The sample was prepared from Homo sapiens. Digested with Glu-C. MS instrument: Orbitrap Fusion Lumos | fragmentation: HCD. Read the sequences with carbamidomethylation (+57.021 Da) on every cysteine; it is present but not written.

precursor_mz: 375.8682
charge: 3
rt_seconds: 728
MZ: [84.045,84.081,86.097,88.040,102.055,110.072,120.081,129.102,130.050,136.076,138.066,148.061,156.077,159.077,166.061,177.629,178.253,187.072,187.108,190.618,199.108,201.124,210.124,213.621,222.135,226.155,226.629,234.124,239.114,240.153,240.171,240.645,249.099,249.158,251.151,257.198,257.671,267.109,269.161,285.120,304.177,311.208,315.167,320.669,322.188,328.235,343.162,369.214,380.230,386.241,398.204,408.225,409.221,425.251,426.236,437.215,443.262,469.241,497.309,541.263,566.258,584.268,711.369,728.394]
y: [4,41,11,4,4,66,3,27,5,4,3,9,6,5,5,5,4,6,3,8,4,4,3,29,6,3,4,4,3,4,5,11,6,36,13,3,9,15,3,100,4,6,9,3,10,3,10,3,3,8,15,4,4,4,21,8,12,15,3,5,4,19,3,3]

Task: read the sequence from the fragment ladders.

The precursor, m/z 375.8682 with charge state 3+, has neutral mass 1124.583 Da.

y-ion ladder, read starting at the C-terminus, from H2O plus a proton (19.018):
y1 148.061: +129.043 = E
y2 285.120: +137.059 = H
y3 398.204: +113.084 = L/I
y4 469.241: +71.037 = A
y5 584.268: +115.027 = D
Taking the last y ion from MH+ leaves 541.32 = a gap, left open

From the N-terminus, the b series, with one proton (1.007) as its origin:
b2 257.198: +256.191 = a gap consistent with K + K
b3 328.235: +71.037 = A
b4 443.262: +115.027 = D
b(n) 728.394: +285.132 = possibly E + R, or V + W (order not shown)
Difference between MH+ less water and the last b ion: 379.19 = a gap, left open

Given the precursor mass, the b ion at 443.262 and the y ion at 584.268 break bonds that are 99.07 apart: V

These singly charged ions give only part of the sequence: {256.191}ADVDALHE. Read L as L or I.

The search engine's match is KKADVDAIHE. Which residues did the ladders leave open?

256.191 Da is KK, whose residues add up to 256.190.
Whole peptide: calculated 1124.583 Da, measured 1124.583.

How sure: confident, 99%
Explained peaks:
mz,ion
84.045,Imm-E-H2O
84.081,Imm-K-NH3
86.097,Imm-L/I
88.040,Imm-D
102.055,Imm-E
110.072,Imm-H
129.102,b2++
130.050,y1-H2O+
148.061,y1+
159.077,internal AD-CO
187.072,internal AD
213.621,b4-NH3++
222.135,b4++
240.171,b2-NH3+
251.151,internal IH
257.198,b2+
267.109,y2-H2O+
285.120,y2+
311.208,b3-NH3+
315.167,internal KAD
320.669,b6-NH3++
322.188,internal AIH
328.235,b3+
398.204,y3+
425.251,b4-H2O+
426.236,b4-NH3+
437.215,internal DAIH
443.262,b4+
469.241,y4+
566.258,y5-H2O+
584.268,y5+
711.369,b7-NH3+
728.394,b7+